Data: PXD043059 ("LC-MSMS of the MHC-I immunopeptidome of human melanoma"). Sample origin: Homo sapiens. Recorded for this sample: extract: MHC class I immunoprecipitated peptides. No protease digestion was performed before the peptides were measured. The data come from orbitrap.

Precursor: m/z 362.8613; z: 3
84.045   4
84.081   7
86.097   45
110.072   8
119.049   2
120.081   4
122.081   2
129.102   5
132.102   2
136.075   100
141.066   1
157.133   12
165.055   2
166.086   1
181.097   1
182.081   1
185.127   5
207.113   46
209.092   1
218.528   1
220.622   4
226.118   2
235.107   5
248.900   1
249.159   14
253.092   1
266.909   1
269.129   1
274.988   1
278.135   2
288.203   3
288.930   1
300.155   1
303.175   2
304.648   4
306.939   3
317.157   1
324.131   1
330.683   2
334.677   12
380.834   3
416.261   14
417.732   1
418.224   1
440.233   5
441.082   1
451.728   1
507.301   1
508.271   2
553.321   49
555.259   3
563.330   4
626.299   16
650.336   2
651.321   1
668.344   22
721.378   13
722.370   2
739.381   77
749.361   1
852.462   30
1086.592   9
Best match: AYLADHQRI
Chance of being right: 0.99
Modified residues: none
Chemical formula: C48H75N15O14
Bonds covered: 8 of 8
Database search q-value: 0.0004
Species: Homo sapiens
Ion assignments:
84.045   4 = imm. Q-NH3
84.081   7 = ?
86.097   45 = imm. L/I
110.072   8 = imm. H
119.049   2 = ?
120.081   4 = ?
122.081   2 = ?
129.102   5 = ?
132.102   2 = y(1)
136.075   100 = imm. Y
141.066   1 = ?
157.133   12 = LA-CO internal
165.055   2 = ?
166.086   1 = ?
181.097   1 = ?
182.081   1 = ?
185.127   5 = LA internal
207.113   46 = a(2)
209.092   1 = ?
218.528   1 = ?
220.622   4 = ?
226.118   2 = ?
235.107   5 = b(2)
248.900   1 = ?
249.159   14 = ?
253.092   1 = DH internal
266.909   1 = ?
269.129   1 = ?
274.988   1 = ?
278.135   2 = ?
288.203   3 = y(2)
288.930   1 = ?
300.155   1 = LAD internal
303.175   2 = ?
304.648   4 = ?
306.939   3 = ?
317.157   1 = ?
324.131   1 = ADH internal
330.683   2 = ?
334.677   12 = y(5)++
380.834   3 = ?
416.261   14 = y(3)
417.732   1 = y(7)-H2O++
418.224   1 = y(7)-NH3++
440.233   5 = ?
441.082   1 = ?
451.728   1 = ?
507.301   1 = ?
508.271   2 = y(8)++
553.321   49 = y(4)
555.259   3 = ?
563.330   4 = ?
626.299   16 = ?
650.336   2 = y(5)-H2O
651.321   1 = y(5)-NH3
668.344   22 = y(5)
721.378   13 = y(6)-H2O
722.370   2 = ?
739.381   77 = y(6)
749.361   1 = ?
852.462   30 = y(7)
1086.592   9 = ?